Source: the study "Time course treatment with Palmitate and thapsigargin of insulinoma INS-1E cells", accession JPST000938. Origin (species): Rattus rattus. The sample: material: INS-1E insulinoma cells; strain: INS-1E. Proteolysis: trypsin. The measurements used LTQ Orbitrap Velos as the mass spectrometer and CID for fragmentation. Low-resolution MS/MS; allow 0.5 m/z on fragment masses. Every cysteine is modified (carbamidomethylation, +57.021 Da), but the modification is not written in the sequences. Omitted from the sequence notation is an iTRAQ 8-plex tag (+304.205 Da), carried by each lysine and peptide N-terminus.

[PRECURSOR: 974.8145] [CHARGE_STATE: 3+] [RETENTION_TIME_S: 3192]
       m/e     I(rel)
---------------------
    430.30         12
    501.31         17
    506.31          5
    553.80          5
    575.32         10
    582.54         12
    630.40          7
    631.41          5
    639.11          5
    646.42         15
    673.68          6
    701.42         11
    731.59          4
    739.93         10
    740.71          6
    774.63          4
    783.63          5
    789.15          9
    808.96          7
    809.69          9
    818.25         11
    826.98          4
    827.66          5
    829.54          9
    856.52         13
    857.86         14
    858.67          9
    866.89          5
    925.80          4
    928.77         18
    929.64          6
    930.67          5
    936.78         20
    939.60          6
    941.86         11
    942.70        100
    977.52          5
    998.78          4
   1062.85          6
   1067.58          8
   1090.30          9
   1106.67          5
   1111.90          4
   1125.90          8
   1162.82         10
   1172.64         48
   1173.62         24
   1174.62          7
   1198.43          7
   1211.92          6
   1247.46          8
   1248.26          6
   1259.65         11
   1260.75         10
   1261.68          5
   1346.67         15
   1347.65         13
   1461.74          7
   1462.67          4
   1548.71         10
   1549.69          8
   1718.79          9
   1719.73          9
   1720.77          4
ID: SNS[Phospho]APLIHGLSDSSPVFQAEAPSAR, moderate; else S[Phospho]NSAPLIHGLSDSSPVFQAEAPSAR, very weak
Positional isomers that this scan does not fully resolve.
Neutral mass: 2921.422 Da
Peak identities (first sequence): 430.30: y4; 501.31: y5; 506.31: b2; 553.80: b8-H3PO4++; 575.32: b3-H3PO4; 582.54: b9-H3PO4++; 639.11: b10-H3PO4++; 646.42: b4-H3PO4; 701.42: y7; 739.93: b12-H3PO4++; 783.63: b13-H3PO4++; 789.15: b12++; 826.98: b14-H3PO4++; 829.54: y8; 856.52: b6-H3PO4; 866.89: b14-H2O++; 928.77: y18++; 998.78: b17-H3PO4++; 1062.85: b18-H3PO4++; 1067.58: b7; 1090.30: y21++; 1106.67: b8-H3PO4; 1125.90: y22++; 1162.82: b20-H3PO4++; 1172.64: y11; 1173.62: y11 iso1; 1198.43: b21-H3PO4++; 1247.46: b21++; 1259.65: y12; 1260.75: y12 iso1; 1261.68: b9; 1346.67: y13; 1347.65: y13 iso1; 1548.71: y15; 1549.69: y15 iso1; 1718.79: y17; 1719.73: y17 iso1